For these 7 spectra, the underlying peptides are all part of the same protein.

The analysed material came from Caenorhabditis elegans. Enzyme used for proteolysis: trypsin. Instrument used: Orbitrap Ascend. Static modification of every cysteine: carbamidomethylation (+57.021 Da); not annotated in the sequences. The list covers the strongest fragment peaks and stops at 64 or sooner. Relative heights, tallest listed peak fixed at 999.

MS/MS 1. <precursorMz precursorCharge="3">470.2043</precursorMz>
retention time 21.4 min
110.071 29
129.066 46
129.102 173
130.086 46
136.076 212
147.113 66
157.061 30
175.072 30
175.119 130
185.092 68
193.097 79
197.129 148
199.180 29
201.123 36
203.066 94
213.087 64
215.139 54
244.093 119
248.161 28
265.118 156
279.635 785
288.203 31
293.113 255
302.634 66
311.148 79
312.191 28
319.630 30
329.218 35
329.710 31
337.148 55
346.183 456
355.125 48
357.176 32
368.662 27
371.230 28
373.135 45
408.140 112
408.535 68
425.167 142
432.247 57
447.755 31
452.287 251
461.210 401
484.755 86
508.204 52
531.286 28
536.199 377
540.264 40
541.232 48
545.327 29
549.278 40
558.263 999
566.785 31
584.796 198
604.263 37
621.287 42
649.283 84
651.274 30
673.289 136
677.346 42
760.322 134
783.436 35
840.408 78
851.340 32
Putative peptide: YEDQISDPDGNR
Estimated probability: 99%
Labelled peaks: 558.263 -> y5; 279.635 -> y5^2; 346.183 -> y3; 461.210 -> y4; 536.199 -> b4; 293.113 -> b2; 136.076 -> imm Y; 265.118 -> a2; 673.289 -> y6; 760.322 -> y7; 175.119 -> y1; 244.093 -> internal-DQ; 408.140 -> b3; 203.066 -> internal-SD; 649.283 -> b5; 185.092 -> internal-DP-CO; 213.087 -> internal-DP; 337.148 -> y6^2; 508.204 -> a4; 541.232 -> y5-NH3; 355.125 -> internal-EDQ-H2O; 373.135 -> internal-EDQ; 621.287 -> a5; 201.123 -> internal-IS; 851.340 -> b7; 357.176 -> internal-DQI; 175.072 -> internal-SD-CO

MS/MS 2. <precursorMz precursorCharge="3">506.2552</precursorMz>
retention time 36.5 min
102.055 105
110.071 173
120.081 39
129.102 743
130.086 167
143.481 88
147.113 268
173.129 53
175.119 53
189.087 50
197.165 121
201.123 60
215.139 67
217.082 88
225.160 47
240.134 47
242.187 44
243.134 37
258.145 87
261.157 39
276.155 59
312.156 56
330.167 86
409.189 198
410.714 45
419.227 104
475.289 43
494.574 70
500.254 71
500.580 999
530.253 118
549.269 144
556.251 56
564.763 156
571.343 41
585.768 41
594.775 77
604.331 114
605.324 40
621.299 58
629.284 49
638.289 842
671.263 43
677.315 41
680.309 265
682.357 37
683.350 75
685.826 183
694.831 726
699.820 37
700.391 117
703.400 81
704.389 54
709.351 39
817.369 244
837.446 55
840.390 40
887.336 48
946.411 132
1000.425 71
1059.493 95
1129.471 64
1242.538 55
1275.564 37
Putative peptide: KLSELEHMCLEK
Estimated probability: 99%
Labelled peaks: 500.580 -> parent-NH3^3; 638.289 -> y10^2; 129.102 -> y1-H2O; 694.831 -> y11^2; 147.113 -> y1; 680.309 -> y5; 817.369 -> y6; 409.189 -> y6^2; 685.826 -> b11^2; 110.071 -> imm H; 130.086 -> y1-NH3; 564.763 -> b9^2; 549.269 -> y4; 946.411 -> y7; 530.253 -> y8^2; 700.391 -> b6; 102.055 -> imm E; 419.227 -> b7^2; 1059.493 -> y8; 217.082 -> internal-SE; 258.145 -> y2-H2O; 330.167 -> internal-LSE; 594.775 -> y9^2; 500.254 -> parent-H2O^3; 215.139 -> internal-EL-CO; 201.123 -> internal-LS; 276.155 -> y2; 621.299 -> b10^2; 312.156 -> internal-LSE-H2O; 556.251 -> b9-NH3^2; 837.446 -> b7; 173.129 -> internal-LS-CO; 189.087 -> internal-SE-CO; 629.284 -> y10-H2O^2; 225.160 -> b2-NH3; 410.714 -> b7-NH3^2; 242.187 -> b2; 677.315 -> b11-NH3^2; 571.343 -> b5; 585.768 -> y9-H2O^2; 1275.564 -> y10; 243.134 -> internal-EL

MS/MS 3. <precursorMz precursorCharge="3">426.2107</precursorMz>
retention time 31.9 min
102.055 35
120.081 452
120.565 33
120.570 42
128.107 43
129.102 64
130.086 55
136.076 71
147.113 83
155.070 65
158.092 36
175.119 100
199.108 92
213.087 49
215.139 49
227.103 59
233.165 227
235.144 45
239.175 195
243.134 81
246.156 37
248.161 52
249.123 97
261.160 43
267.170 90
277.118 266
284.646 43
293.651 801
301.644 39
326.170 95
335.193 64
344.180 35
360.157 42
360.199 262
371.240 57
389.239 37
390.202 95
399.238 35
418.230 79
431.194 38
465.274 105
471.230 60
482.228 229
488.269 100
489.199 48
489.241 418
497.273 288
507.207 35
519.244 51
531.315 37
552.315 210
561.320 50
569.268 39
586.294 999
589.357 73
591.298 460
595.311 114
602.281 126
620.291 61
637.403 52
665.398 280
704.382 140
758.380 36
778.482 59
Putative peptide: FEIETAPENAR
Estimated probability: 99%
Labelled peaks: 586.294 -> y5; 293.651 -> y5^2; 120.081 -> imm F; 489.241 -> y4; 277.118 -> b2; 360.199 -> y3; 602.281 -> b5-H2O; 175.119 -> y1; 249.123 -> a2; 326.170 -> internal-IET-H2O; 390.202 -> b3; 199.108 -> internal-PE-CO; 243.134 -> internal-EI; 620.291 -> b5; 471.230 -> y4-H2O; 227.103 -> internal-PE; 519.244 -> b4; 215.139 -> internal-EI-CO; 284.646 -> y5-H2O^2; 569.268 -> y5-NH3; 246.156 -> y2; 158.092 -> y1-NH3; 758.380 -> y7; 344.180 -> internal-IET; 102.055 -> imm E

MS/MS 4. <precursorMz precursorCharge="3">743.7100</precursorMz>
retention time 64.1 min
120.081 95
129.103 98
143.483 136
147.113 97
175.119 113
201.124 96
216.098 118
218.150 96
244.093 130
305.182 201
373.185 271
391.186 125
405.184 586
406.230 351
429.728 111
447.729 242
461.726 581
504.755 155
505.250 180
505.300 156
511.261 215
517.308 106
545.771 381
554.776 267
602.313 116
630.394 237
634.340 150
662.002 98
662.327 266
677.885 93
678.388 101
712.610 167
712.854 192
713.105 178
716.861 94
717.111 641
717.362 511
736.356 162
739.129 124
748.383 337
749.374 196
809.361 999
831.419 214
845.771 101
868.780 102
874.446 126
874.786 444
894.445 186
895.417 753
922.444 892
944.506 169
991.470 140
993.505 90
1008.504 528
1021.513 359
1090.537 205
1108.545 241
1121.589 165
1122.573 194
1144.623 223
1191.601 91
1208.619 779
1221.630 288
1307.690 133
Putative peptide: GVRDYAM(ox)IVSLLM(ox)NEVTSAK
Estimated probability: 99%
Labelled peaks: 809.361 -> b7; 922.444 -> b8; 1208.619 -> y11; 895.417 -> y8; 405.184 -> b7^2; 461.726 -> b8^2; 1008.504 -> y9; 545.771 -> b10-H2O^2; 1021.513 -> b9; 406.230 -> y4; 748.383 -> y7; 1221.630 -> b11; 554.776 -> b10^2; 662.327 -> b6; 1108.545 -> b10; 1144.623 -> y11-CH4SO; 511.261 -> b9^2; 831.419 -> y8-CH4SO; 1090.537 -> b10-H2O; 305.182 -> y3; 894.445 -> a8; 944.506 -> y9-CH4SO; 1121.589 -> y10; 505.300 -> y5; 504.755 -> y9^2; 634.340 -> y6; 991.470 -> y9-NH3; 1307.690 -> y12; 244.093 -> internal-NE; 216.098 -> internal-NE-CO; 602.313 -> b11-H2O^2; 129.103 -> a2; 147.113 -> y1; 218.150 -> y2; 201.124 -> y2-NH3; 1191.601 -> y11-NH3

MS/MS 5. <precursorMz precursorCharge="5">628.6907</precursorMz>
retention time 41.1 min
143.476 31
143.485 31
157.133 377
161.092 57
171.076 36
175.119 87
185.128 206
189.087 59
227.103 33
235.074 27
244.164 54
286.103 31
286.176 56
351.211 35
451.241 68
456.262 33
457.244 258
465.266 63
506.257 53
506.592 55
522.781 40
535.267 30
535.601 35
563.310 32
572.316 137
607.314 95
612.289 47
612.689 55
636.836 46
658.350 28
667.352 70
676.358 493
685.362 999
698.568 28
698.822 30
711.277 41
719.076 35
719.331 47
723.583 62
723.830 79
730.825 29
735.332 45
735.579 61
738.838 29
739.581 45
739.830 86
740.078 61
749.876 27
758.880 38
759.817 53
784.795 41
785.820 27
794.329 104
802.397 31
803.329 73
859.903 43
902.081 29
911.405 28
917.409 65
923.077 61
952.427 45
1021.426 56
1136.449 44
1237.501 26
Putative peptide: ALTSDDDRPYADTDSM(ox)PEVDLDVDRRR
Estimated probability: 99%
Labelled peaks: 685.362 -> y11^2; 676.358 -> y11-H2O^2; 157.133 -> a2; 457.244 -> y11^3; 185.128 -> b2; 572.316 -> y9^2; 175.119 -> y1; 803.329 -> b15-H2O^2; 465.266 -> y7^2; 923.077 -> y23^3; 189.087 -> internal-TS; 161.092 -> internal-TS-CO; 286.176 -> b3; 506.592 -> y12^3+i; 244.164 -> y3^2; 759.817 -> b14-H2O^2; 506.257 -> y12^3; 636.836 -> y10^2; 859.903 -> y14^2; 522.781 -> y8^2; 758.880 -> y12^2; 171.076 -> internal-TS-H2O; 535.601 -> y13^3+i; 351.211 -> y5^2; 227.103 -> internal-PE; 456.262 -> y7-H2O^2; 563.310 -> y9-H2O^2; 802.397 -> y13^2; 535.267 -> y13^3; 235.074 -> internal-SM(ox); 749.876 -> y12-H2O^2

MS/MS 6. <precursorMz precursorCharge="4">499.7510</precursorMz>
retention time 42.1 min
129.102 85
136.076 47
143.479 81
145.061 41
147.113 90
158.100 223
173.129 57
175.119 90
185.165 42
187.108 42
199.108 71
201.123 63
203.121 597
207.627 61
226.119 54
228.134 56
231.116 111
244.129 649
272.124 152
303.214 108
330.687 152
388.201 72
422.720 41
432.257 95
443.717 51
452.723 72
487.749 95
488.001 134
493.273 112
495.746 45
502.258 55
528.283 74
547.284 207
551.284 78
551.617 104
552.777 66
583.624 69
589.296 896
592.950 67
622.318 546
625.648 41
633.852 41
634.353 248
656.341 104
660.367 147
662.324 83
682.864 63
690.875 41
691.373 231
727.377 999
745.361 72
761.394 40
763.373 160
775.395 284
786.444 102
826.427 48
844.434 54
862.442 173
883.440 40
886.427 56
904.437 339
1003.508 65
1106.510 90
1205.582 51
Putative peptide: MVNYREVTVEDLDEKR
Estimated probability: 99%
Labelled peaks: 589.296 -> y14^3; 203.121 -> a2; 622.318 -> y15^3; 904.437 -> y7; 775.395 -> y6; 547.284 -> y4; 330.687 -> y5^2; 660.367 -> y5; 231.116 -> b2; 303.214 -> y2; 551.617 -> y13^3+i; 432.257 -> y3; 175.119 -> y1; 551.284 -> y13^3; 452.723 -> y7^2; 388.201 -> y6^2; 552.777 -> y9^2; 1003.508 -> y8; 201.123 -> internal-VT; 207.627 -> y3-H2O^2; 173.129 -> internal-VT-CO; 886.427 -> y7-H2O; 502.258 -> y8^2; 443.717 -> y7-H2O^2; 136.076 -> imm Y; 883.440 -> y14^2

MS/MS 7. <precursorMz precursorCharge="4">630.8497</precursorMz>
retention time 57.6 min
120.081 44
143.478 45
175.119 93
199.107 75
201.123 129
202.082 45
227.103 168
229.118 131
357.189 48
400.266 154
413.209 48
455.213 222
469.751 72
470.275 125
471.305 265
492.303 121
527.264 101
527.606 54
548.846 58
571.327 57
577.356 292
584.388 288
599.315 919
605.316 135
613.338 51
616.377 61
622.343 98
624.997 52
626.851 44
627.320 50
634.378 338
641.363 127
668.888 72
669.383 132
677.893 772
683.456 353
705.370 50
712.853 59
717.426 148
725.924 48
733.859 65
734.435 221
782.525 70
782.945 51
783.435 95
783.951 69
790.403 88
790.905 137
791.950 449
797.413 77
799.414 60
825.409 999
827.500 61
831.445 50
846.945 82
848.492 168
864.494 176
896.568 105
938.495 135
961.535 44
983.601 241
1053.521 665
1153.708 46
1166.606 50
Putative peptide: RAEIEPEIDLSNGLSNVVIAPKR
Estimated probability: 99%
Labelled peaks: 825.409 -> b7; 599.315 -> b5; 677.893 -> y13^2; 1053.521 -> b9; 791.950 -> y15^2; 683.456 -> y6; 634.378 -> y12^2; 577.356 -> y11^2; 584.388 -> y5; 471.305 -> y4; 983.601 -> y9; 455.213 -> internal-PEID; 734.435 -> y14^2; 227.103 -> internal-EP; 848.492 -> y16^2; 400.266 -> y3; 938.495 -> b8; 669.383 -> y13-NH3^2; 229.118 -> internal-ID; 201.123 -> internal-LS; 641.363 -> y18^3; 470.275 -> b4; 492.303 -> y9^2; 896.568 -> y8; 527.264 -> b9^2; 783.435 -> y15-NH3^2; 175.119 -> y1; 797.413 -> a7; 199.107 -> internal-EP-CO; 469.751 -> b8^2; 668.888 -> y13-H2O^2; 782.525 -> y7; 712.853 -> b13^2; 548.846 -> y10^2; 782.945 -> y15-H2O^2; 627.320 -> b11^2; 1166.606 -> b10; 357.189 -> b3; 413.209 -> b7^2; 725.924 -> y14-NH3^2; 1153.708 -> y11; 202.082 -> internal-SN; 961.535 -> y18^2

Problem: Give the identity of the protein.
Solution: Chromosome condensation protein dpy-27 (dpy-27, P48996).

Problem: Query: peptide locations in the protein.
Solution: ALTSDDDRPYADTDSMPEVDLDVDRRR (8-34), YEDQISDPDGNR (79-90), FEIETAPENAR (435-445), MVNYREVTVEDLDEKR (857-872), KLSELEHMCLEK (952-963), GVRDYAMIVSLLMNEVTSAK (1143-1162), RAEIEPEIDLSNGLSNVVIAPKR (1361-1383).

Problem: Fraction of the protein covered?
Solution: Covered residues: 121/1469 (8%).